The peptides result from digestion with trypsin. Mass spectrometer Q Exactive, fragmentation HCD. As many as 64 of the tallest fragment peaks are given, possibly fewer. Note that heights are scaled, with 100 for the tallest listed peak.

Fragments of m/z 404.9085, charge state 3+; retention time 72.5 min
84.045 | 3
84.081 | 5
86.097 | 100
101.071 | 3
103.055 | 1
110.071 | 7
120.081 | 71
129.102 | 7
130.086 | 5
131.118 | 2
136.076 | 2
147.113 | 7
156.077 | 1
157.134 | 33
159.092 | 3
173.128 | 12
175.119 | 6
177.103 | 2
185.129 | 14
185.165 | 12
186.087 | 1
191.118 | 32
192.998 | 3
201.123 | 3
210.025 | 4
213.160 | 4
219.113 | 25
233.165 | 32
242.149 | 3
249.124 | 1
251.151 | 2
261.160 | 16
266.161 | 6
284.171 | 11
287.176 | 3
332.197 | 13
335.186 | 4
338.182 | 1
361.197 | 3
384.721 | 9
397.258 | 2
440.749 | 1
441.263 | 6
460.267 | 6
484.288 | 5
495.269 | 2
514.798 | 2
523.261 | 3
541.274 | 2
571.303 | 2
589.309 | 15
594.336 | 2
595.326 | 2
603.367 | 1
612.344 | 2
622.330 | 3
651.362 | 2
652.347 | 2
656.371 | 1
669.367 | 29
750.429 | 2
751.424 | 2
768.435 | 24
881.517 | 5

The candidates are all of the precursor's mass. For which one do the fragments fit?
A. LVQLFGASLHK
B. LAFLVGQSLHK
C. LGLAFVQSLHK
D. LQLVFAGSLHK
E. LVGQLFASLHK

Best fit: B
b and y ions with a match: 6 for A, 14 for B, 5 for C, 6 for D and 5 for E.

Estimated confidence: 99%
What each peak is: y1 at 147.113, y2 at 284.171, y3 at 397.258, y4 at 484.288, y5 at 612.344, y6 at 669.367, y6++ at 335.186, y7 at 768.435, y7++ at 384.721, y8 at 881.517, y8++ at 441.263, y9++ at 514.798, b2 at 185.129, b3 at 332.197, y1-H2O at 129.102, y1-NH3 at 130.086, y2-H2O at 266.161, y5-H2O at 594.336, y5-NH3 at 595.326, y6-H2O at 651.362, y6-NH3 at 652.347, y7-H2O at 750.429, a2 at 157.134, internal-SL-CO at 173.128, internal-LV-CO at 185.165, internal-GQ at 186.087, internal-AF-CO at 191.118, internal-SL at 201.123, internal-LV at 213.160, internal-AF at 219.113, internal-FL-CO at 233.165, internal-LH at 251.151, internal-FL at 261.160, internal-SLH at 338.182, Q-NH3 immonium at 84.045, K-NH3 immonium at 84.081, L/I immonium at 86.097, Q immonium at 101.071, H immonium at 110.071, F immonium at 120.081